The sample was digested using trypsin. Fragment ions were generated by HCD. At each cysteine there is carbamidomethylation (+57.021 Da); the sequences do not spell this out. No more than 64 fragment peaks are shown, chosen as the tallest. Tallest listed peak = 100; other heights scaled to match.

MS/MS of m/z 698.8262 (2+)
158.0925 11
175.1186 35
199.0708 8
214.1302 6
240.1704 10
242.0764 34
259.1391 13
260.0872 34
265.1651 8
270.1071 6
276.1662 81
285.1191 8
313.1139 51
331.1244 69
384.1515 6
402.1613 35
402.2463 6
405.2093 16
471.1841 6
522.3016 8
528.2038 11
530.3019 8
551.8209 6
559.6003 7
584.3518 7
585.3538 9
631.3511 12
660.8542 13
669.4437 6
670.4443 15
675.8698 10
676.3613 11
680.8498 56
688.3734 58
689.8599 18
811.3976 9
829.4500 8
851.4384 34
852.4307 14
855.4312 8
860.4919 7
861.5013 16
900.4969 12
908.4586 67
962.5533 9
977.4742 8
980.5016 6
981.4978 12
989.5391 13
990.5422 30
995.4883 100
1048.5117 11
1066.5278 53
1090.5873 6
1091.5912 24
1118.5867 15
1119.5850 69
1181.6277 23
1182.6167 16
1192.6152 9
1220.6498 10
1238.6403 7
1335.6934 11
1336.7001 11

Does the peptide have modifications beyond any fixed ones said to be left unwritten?
Yes: carbamylation on the N-terminus.

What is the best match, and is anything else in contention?
[Carbamyl]-DTAASGYGTQNIR
How sure: almost certain, 99%

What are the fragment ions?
{"995.4883": "y(9)", "331.1244": "b(3)", "908.4586": "y(8)", "688.3734": "y(6)", "1066.5278": "y(10)", "313.1139": "b(3)-H2O", "402.1613": "b(4)", "175.1186": "y(1)", "242.0764": "b(2)-H2O", "260.0872": "b(2)", "851.4384": "y(7)", "631.3511": "y(5)", "528.2038": "b(6)-H2O", "158.0925": "y(1)-NH3", "1048.5117": "y(10)-H2O", "530.3019": "y(4)", "977.4742": "y(9)-H2O", "402.2463": "y(3)", "471.1841": "b(5)-H2O", "384.1515": "b(4)-H2O"}

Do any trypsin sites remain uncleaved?
Zero missed sites.

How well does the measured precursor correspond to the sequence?
Calculation gives m/z 698.8262, hence an error of 0.0 ppm.

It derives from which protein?
Nitric oxide synthase-interacting protein (NOSIP, Q9Y314), residues 22 to 34.

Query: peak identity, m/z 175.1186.
m/z 175.1186 represents y(1), namely the last residue (R), charge 1+.